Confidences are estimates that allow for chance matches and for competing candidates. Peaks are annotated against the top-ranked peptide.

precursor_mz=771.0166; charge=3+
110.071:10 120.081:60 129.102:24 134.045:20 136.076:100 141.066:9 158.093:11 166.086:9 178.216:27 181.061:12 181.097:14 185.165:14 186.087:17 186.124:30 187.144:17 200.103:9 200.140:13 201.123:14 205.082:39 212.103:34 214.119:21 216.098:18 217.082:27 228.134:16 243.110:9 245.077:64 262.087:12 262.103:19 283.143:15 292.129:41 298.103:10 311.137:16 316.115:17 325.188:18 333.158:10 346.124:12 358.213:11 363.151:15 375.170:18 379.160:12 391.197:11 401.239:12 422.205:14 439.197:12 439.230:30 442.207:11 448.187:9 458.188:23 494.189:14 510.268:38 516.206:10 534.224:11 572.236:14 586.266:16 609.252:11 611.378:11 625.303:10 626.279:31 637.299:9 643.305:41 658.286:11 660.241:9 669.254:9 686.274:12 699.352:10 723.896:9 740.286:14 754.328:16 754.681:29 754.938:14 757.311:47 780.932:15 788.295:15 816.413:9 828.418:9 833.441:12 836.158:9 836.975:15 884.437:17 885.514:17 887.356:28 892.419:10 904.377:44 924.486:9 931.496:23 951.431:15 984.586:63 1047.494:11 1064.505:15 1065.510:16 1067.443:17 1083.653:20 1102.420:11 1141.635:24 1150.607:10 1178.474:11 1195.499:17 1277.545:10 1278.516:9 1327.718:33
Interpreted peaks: imm F = 120.081, y1+ = 134.045, imm Y = 136.076, y2+ = 205.082, a2+ = 217.082, b2+ = 245.077, b3-H2O+ = 298.103, b3+ = 316.115, internal PNL = 325.188, internal NAF = 333.158, internal LNM(+15.99) = 375.170, internal YQV = 391.197, internal FYQ = 439.197, internal PNLN = 439.230, internal AQQN = 442.207, internal PNLNA = 510.268, b5+ = 572.236, y6-NH3+ = 626.279, y6+ = 643.305, b6-NH3+ = 669.254, b6+ = 686.274, b7-NH3+ = 740.286, b7+ = 757.311, b8-NH3+ = 887.356, b8+ = 904.377, b9+ = 1067.443, b10-NH3+ = 1178.474, b10+ = 1195.499, b11-NH3+ = 1277.545
Peptide call: DEAQQNAFYQVLNM(+15.99)PNLNAD (99%)
Modified residues: oxidation on M14; Formula: C98H147N27O36S; Mass error: +2.5 ppm; Intensity explained: 41%; Protein match: Immunoglobulin G-binding protein A (spa, P38507); Neutral mass: 2310.028 Da; Order taken from the database: D1-E2, V11-M14, P15-N18

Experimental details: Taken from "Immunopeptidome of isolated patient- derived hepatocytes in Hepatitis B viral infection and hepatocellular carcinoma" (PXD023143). Organism of origin: Homo sapiens. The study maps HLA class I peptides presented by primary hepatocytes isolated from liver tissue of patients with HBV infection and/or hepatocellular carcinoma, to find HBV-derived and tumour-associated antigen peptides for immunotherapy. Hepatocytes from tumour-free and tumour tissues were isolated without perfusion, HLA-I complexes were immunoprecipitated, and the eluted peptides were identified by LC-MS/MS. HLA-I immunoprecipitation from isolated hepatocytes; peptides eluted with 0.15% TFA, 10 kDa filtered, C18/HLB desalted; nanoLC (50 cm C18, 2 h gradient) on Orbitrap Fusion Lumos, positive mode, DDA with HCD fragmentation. No protease was added before measurement. Spectra from Orbitrap Fusion Lumos, fragmentation method HCD.